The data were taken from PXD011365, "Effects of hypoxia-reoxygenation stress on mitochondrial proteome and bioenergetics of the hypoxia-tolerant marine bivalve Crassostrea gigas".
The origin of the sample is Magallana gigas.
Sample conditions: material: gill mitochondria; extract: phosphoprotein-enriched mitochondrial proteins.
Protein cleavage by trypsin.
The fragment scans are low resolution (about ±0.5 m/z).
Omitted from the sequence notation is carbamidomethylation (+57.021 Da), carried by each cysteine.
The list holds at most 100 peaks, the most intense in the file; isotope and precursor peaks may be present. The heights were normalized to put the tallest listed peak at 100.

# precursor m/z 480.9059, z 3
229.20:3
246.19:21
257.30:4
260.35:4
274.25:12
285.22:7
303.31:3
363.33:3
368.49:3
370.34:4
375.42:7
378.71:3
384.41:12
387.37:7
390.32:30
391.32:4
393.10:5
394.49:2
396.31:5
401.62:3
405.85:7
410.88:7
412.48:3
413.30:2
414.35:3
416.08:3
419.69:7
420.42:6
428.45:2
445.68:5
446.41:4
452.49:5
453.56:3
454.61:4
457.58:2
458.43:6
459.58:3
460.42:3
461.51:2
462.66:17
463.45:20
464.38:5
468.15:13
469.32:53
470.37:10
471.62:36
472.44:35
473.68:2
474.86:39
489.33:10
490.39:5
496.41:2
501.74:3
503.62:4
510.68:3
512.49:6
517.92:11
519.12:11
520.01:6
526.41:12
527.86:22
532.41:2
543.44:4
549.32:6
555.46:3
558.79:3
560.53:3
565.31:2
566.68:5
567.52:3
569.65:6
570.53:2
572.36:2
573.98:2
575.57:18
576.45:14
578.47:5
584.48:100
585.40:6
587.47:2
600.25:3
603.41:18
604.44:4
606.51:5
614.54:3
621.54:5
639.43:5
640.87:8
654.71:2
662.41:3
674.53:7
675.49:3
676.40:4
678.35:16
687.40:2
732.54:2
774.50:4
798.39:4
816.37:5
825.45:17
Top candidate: CLLDHQANVSQR - firm
Theoretical neutral mass: 1439.6939 Da
Error: +1.3 ppm
Explained intensity: 40%
Cleavages seen: 9 of 11
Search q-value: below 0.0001
Peaks accounted for: {"584.48": "y10++", "474.86": "prec-H2O+++", "390.32": "y3", "527.86": "y9++", "246.19": "a2", "575.57": "y10-H2O++", "603.41": "y5", "384.41": "b6++", "526.41": "b9++", "274.25": "b2", "489.33": "y4", "640.87": "y11++", "674.53": "y6", "387.37": "b3", "639.43": "b5", "490.39": "y4 13C", "604.44": "y5 13C", "391.32": "y3 13C", "675.49": "y6 13C", "303.31": "y2"}